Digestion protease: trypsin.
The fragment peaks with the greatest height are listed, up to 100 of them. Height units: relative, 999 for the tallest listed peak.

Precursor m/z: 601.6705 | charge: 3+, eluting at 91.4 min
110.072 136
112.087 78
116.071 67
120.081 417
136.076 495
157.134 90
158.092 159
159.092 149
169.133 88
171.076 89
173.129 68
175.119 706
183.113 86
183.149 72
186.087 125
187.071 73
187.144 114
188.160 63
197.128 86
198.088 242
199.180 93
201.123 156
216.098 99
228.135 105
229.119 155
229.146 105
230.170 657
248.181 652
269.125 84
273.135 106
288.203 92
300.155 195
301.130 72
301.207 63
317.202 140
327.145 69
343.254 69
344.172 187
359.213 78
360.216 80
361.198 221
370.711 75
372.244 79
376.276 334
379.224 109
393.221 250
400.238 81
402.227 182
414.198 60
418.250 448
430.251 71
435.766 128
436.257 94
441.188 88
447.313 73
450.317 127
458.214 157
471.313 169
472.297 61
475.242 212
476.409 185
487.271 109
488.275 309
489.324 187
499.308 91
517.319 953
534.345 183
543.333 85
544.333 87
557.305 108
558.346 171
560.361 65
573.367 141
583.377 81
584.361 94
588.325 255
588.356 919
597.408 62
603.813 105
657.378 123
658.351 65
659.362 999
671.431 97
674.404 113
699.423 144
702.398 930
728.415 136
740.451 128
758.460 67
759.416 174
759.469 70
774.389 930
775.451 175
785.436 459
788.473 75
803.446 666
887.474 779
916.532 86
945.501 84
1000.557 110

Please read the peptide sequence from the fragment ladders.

For the precursor at m/z 601.6705 in charge state 3+, the neutral mass is 1801.990 Da.

y series, reading in from the C-terminus, initial value water plus a proton (19.018):
y1 175.119: +156.101 = R
y2 361.198: +186.079 = W
y3 475.242: +114.044 = N
y4 588.325: +113.083 = L/I
y5 659.362: +71.037 = A
y6 774.389: +115.027 = D
y7 887.474: +113.085 = L/I
y8 1000.557: +113.083 = L/I
What is left from the last y ion to MH+: 802.44 = unidentified residues

b series, N-terminal residue first, counted from a proton (1.007):
b1 317.202: +316.195 = S with the terminal +229.16
b2 418.250: +101.048 = T
b3 517.319: +99.069 = V
b4 588.356: +71.037 = A
b5 702.398: +114.042 = N
b6 803.446: +101.048 = T
b7 916.532: +113.086 = L/I

The matched peptide is [TMT6plex]-STVANTLLDALNWR, calculated mass 1801.989 Da. These steps cannot tell L from I.

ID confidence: 99%
Explained peaks: 112.087 -> imm. R-NH3, 158.092 -> y1-NH3, 159.092 -> imm. W, 173.129 -> int TV-CO, 175.119 -> y1, 183.113 -> int TV-H2O, 186.087 -> int AN, 187.071 -> int DA, 198.088 -> int NT-H2O, 201.123 -> int TV, 216.098 -> int NT, 228.135 -> int LN, 229.119 -> int LD, 230.170 -> cleaved tag, 273.135 -> int NW-CO, 300.155 -> int LDA, 301.130 -> int NW, 317.202 -> b1, 344.172 -> y2-NH3, 361.198 -> y2, 400.238 -> b2-H2O, 414.198 -> int DALN, 418.250 -> b2, 458.214 -> y3-NH3, 475.242 -> y3, 489.324 -> a3, 499.308 -> b3-H2O, 517.319 -> b3, 560.361 -> a4, 588.325 -> y4, 588.356 -> b4, 659.362 -> y5, 674.404 -> a5, 702.398 -> b5, 774.389 -> y6, 775.451 -> a6, 785.436 -> b6-H2O, 803.446 -> b6, 887.474 -> y7, 916.532 -> b7, 1000.557 -> y8
Likely interfering peptide: [TMT6plex]-AEINAYFDISAK[TMT6plex] [z=3] - 376.276 -> y1, 430.251 -> b2, 447.313 -> y2, 534.345 -> y3, 543.333 -> b3, 657.378 -> b4, 728.415 -> b5